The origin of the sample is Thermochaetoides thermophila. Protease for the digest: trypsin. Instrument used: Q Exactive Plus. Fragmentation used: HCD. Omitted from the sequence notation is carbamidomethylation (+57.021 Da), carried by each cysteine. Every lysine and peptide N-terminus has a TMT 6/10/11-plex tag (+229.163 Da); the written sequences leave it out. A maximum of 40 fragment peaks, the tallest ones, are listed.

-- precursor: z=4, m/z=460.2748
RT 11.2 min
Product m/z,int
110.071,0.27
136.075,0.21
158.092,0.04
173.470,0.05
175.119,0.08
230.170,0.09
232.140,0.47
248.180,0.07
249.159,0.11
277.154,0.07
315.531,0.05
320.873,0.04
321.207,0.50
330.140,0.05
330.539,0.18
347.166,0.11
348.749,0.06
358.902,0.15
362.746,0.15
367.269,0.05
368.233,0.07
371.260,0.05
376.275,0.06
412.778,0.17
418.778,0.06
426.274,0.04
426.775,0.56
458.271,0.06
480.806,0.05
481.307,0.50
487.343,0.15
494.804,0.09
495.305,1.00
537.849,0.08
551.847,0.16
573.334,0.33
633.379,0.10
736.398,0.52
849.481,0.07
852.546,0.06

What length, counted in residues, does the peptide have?
Its length is 11 residues.

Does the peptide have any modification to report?
No modification to report.

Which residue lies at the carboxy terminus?
Arginine (R)

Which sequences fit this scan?
KHQHIYIIDGR 0.99

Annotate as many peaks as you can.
{"110.071": "immonium H", "136.075": "immonium Y", "158.092": "y1-NH3", "175.119": "y1", "230.170": "intact tag", "232.140": "y2", "249.159": "IY-CO internal", "277.154": "IY internal", "330.140": "y3-NH3", "330.539": "b4+++", "347.166": "y3", "362.746": "b2++", "368.233": "b5+++", "426.775": "b3++", "495.305": "b4++", "551.847": "b5++", "573.334": "y5", "633.379": "b6++", "736.398": "y6", "849.481": "y7", "852.546": "b3"}